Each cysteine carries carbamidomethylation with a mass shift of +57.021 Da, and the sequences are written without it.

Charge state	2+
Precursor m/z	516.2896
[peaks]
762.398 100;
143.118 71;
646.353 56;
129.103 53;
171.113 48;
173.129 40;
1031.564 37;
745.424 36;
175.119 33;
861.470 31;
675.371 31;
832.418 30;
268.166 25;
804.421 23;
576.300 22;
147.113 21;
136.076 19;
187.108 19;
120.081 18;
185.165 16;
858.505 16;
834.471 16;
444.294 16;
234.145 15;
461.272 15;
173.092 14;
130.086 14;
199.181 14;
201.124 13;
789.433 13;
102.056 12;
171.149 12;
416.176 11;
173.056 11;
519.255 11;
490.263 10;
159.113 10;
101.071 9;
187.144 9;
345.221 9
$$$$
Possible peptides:
1. GLVSVDNISK: 99%
Molecular formula: C44H78N12O16 | Calculated monoisotopic mass: 1030.5659 Da | Mass error: -1.2 ppm | Intensity explained: 44% | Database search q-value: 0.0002
Annotated peaks:
y1 147.113
y2 234.145
y4 461.272
y5 576.300
y6 675.371
y7 762.398
y8 861.470
b2 171.113
y1-H2O 129.103
y1-NH3 130.086
a2 143.118
SVDN internal 416.176

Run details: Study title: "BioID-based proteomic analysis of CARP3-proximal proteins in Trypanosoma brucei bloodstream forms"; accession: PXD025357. Sample from Trypanosoma brucei. Experimental condition: material: cells; time: bloodstream form. The peptides come from proteins digested with trypsin. Instrument used: Q Exactive. Fragment peaks have been charge-reduced to 1+ wherever their charge could be determined.